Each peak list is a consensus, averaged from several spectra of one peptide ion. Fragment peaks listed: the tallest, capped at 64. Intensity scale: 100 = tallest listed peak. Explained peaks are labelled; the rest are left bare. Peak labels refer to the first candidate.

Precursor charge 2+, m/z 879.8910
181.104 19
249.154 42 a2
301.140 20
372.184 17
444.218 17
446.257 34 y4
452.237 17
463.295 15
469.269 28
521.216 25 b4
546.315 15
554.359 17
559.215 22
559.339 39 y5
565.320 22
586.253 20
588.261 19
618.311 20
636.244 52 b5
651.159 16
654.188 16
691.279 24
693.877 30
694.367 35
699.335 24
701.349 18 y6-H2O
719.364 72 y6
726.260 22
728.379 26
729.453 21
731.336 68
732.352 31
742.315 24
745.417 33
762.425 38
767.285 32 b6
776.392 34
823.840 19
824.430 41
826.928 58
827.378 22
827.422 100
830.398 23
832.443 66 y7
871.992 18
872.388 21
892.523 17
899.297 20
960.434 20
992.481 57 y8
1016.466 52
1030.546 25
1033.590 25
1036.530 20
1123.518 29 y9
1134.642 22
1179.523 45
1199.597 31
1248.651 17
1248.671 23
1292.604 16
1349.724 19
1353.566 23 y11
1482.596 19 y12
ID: LYEDDMC(+57.02)LC(+57.02)ILDAK [99%]
Calculated monoisotopic mass: 1757.7674 Da; Matched intensity: 27%; Bonds covered: 9 of 13

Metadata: The biological source of the sample is Zea mays. Fragmentation used: CID.